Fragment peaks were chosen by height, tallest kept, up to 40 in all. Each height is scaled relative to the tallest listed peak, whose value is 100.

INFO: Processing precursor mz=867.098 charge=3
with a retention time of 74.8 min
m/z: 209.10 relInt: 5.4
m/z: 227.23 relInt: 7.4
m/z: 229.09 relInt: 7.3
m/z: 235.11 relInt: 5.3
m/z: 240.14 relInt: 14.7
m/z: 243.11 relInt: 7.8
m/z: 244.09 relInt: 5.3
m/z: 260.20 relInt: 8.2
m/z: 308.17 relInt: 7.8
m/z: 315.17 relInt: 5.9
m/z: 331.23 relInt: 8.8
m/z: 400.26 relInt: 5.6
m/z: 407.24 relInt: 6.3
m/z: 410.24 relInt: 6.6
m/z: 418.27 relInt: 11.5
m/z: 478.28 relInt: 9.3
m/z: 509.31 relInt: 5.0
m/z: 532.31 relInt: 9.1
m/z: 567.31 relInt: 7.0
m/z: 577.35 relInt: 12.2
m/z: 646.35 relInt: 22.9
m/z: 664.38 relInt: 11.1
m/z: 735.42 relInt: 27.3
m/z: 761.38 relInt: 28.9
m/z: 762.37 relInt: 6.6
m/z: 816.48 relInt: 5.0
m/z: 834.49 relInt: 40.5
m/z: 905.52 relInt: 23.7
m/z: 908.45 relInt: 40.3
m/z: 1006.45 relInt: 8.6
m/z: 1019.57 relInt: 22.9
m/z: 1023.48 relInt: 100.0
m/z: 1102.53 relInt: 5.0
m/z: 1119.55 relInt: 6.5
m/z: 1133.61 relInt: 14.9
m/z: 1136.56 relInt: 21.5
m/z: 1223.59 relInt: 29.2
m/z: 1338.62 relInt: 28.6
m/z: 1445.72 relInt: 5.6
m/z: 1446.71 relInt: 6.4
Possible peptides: {"GTVGLVHAVANNQDSIDFDNNSALK": "99%"}
Mods: none
Matched intensity: 91%
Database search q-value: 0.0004
Protein: Ubiquitin carboxyl-terminal hydrolase (uchl1, Q7ZTI4)
Species: Danio rerio
Order not shown by the fragments: G1-G4, L5-H7, L24-K25
Identified fragments:
m/z: 209.10 relInt: 5.4 id: internal HA
m/z: 227.23 relInt: 7.4 id: n/a
m/z: 229.09 relInt: 7.3 id: internal NN
m/z: 235.11 relInt: 5.3 id: n/a
m/z: 240.14 relInt: 14.7 id: b3-H2O
m/z: 243.11 relInt: 7.8 id: internal NQ
m/z: 244.09 relInt: 5.3 id: internal QD
m/z: 260.20 relInt: 8.2 id: y2
m/z: 308.17 relInt: 7.8 id: internal VHA
m/z: 315.17 relInt: 5.9 id: b4
m/z: 331.23 relInt: 8.8 id: y3
m/z: 400.26 relInt: 5.6 id: y4-H2O
m/z: 407.24 relInt: 6.3 id: internal GLVH
m/z: 410.24 relInt: 6.6 id: b5-H2O
m/z: 418.27 relInt: 11.5 id: y4
m/z: 478.28 relInt: 9.3 id: n/a
m/z: 509.31 relInt: 5.0 id: b6-H2O
m/z: 532.31 relInt: 9.1 id: y5
m/z: 567.31 relInt: 7.0 id: b12^2
m/z: 577.35 relInt: 12.2 id: n/a
m/z: 646.35 relInt: 22.9 id: y6
m/z: 664.38 relInt: 11.1 id: b7
m/z: 735.42 relInt: 27.3 id: b8
m/z: 761.38 relInt: 28.9 id: y7
m/z: 762.37 relInt: 6.6 id: n/a
m/z: 816.48 relInt: 5.0 id: b9-H2O
m/z: 834.49 relInt: 40.5 id: b9
m/z: 905.52 relInt: 23.7 id: b10
m/z: 908.45 relInt: 40.3 id: y8
m/z: 1006.45 relInt: 8.6 id: y9-NH3
m/z: 1019.57 relInt: 22.9 id: b11
m/z: 1023.48 relInt: 100.0 id: y9
m/z: 1102.53 relInt: 5.0 id: n/a
m/z: 1119.55 relInt: 6.5 id: n/a
m/z: 1133.61 relInt: 14.9 id: b12
m/z: 1136.56 relInt: 21.5 id: y10
m/z: 1223.59 relInt: 29.2 id: y11
m/z: 1338.62 relInt: 28.6 id: y12
m/z: 1445.72 relInt: 5.6 id: b15-H2O
m/z: 1446.71 relInt: 6.4 id: b15-NH3

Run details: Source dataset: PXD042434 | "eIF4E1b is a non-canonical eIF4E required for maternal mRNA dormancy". This sample is of Danio rerio origin. Digestion: trypsin. How were the ions fragmented? By HCD.